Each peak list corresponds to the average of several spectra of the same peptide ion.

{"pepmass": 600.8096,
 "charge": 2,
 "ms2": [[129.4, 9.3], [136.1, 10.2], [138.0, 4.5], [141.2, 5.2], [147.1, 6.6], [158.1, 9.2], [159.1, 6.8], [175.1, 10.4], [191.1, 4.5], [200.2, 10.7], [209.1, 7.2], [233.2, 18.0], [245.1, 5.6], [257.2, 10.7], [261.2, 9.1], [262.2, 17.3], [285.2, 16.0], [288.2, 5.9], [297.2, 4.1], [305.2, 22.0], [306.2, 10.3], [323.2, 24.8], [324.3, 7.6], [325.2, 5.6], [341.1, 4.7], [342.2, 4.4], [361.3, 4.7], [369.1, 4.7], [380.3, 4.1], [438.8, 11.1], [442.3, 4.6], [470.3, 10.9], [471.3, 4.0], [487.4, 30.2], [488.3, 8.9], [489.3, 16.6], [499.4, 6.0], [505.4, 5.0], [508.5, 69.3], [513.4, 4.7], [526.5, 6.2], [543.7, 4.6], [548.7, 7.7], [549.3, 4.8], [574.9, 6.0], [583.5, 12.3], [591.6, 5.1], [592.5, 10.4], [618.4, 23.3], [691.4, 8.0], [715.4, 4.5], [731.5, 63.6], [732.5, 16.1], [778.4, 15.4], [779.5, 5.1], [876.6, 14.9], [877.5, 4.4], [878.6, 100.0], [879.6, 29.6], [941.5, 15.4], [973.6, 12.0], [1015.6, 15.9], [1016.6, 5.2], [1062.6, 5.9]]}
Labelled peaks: 175.1 (y1 +R), 262.2 (y2 +S), 361.3 (y3 +V), 489.3 (y4 +Q), 618.4 (y5 +E), 731.5 (y6 +L), 878.6 (y7 +F), 1015.6 (y8 +H), 508.5 (y8^2), 323.2 (b3 +NAH), 470.3 (b4 +F), 583.5 (b5 +L), 245.1 (y2-NH3), 305.2 (b3-H2O), 442.3 (a4), 158.1 (a2 or y1-NH3), 732.5 (y6 13C), 879.6 (y7 13C), 1016.6 (y8 13C)
Likeliest peptide: NAHFLEQVSR
Certainty: confident
Mods: none
Molecular formula: C52H81N17O16
Monoisotopic mass: 1199.6047 Da
Intensity explained: 55%
Backbone bonds with an ion: 8 of 9
Order taken from the database: N1-A2

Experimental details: The sample under study is from Zea mays. Fragmented using HCD. Fragment tolerance: 0.5 m/z.